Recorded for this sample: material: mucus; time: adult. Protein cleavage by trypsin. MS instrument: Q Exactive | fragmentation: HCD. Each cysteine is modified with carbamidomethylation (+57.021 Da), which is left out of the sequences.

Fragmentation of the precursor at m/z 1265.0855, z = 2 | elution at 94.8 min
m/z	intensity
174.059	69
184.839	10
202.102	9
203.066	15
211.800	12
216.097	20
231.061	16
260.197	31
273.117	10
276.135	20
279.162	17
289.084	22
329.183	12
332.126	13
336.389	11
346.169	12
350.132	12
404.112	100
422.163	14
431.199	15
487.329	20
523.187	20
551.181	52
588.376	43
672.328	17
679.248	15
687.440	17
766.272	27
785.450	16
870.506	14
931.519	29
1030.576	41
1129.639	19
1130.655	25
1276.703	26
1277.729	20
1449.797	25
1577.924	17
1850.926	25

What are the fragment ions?
260.197,y2 +IK
487.329,y4 +NI
588.376,y5 +T
687.440,y6 +V
931.519,y8 +DE
1030.576,y9 +V
1129.639,y10 +V
1276.703,y11 +F
1850.926,y17
174.059,b1 +(ac)-M
289.084,b2 +D
404.112,b3 +D
551.181,b4 +F
679.248,b5 +Q
766.272,b6 +S
523.187,a4
203.066,internal-DD-CO
216.097,internal-QS
231.061,internal-DD
273.117,internal-QSG
276.135,internal-FQ
329.183,internal-TNI

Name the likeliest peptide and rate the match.
(ac)-MDDFQSGEETAFVVDEVTNIIK - 0.99

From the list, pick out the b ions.
b1, b2, b3, b4, b5 and b6.

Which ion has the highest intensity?
The identity of the m/z 404.112 peak is b3: the first 3 residues (MDD), charge 1+.

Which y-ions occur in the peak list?
y2, y4, y5, y6, y8, y9, y10, y11 and y17.

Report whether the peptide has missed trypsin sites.
None present.